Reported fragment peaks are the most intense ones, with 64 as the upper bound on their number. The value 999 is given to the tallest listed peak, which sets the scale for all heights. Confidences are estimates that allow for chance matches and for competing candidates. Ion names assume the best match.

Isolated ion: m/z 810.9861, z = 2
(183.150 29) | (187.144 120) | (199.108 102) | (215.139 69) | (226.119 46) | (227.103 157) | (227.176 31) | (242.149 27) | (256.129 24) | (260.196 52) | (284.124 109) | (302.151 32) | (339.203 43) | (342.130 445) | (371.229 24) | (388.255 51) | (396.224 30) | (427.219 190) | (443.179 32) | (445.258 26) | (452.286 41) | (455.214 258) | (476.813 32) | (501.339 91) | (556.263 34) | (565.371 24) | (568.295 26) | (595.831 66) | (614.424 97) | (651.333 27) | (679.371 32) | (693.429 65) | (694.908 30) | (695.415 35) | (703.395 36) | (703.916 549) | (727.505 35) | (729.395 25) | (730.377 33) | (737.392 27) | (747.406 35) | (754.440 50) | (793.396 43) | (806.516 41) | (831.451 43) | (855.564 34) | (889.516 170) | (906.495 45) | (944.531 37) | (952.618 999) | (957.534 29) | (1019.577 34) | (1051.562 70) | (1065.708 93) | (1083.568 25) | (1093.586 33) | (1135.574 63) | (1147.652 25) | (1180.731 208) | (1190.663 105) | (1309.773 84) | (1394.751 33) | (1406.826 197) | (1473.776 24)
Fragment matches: y2 = 260.196; y3 = 388.255; y4 = 501.339; y5 = 614.424; y6 = 727.505; y7 = 855.564; y8 = 952.618; y8²⁺ = 476.813; y9 = 1065.708; y10 = 1180.731; y11 = 1309.773; y12 = 1406.826; y12²⁺ = 703.916; y13²⁺ = 754.440; b2 = 215.139; b5 = 556.263; y3-NH3 = 371.229; y12-H2O²⁺ = 694.908; b6-H2O = 651.333; a2 = 187.144; internal TP = 199.108; internal PQ = 226.119; internal PE = 227.103; internal IL = 227.176; internal QI = 242.149; internal LPQ = 339.203; internal PEN[Deamidated] = 342.130; internal TPEN[Deamidated] = 443.179; internal LPQI = 452.286; internal PEN[Deamidated]L = 455.214; internal PQILL = 565.371; internal PQILLQ = 693.429; y12-H2O²⁺ iso1 = 695.415
Assignment: ITPEN[Deamidated]LPQILLQLK
Confidence in the match: confident
Molecular formula: C75H129N17O22 | Calculated monoisotopic mass: 1619.9498 Da | Precursor mass error: +4.8 ppm | Intensity explained: 73% | Bonds covered: 12 of 13 | Residues the ladder does not order: L13-K14

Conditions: The sample material stems from Homo sapiens. Recorded for this sample: run type: fraction series; material: cell lysate tryptic digest; method: 2D SCX-RP UHPLC-MS/MS, long gradients; fraction: SCX 50 mM salt step. The protease used was trypsin. Fragmentation was carried out by HCD.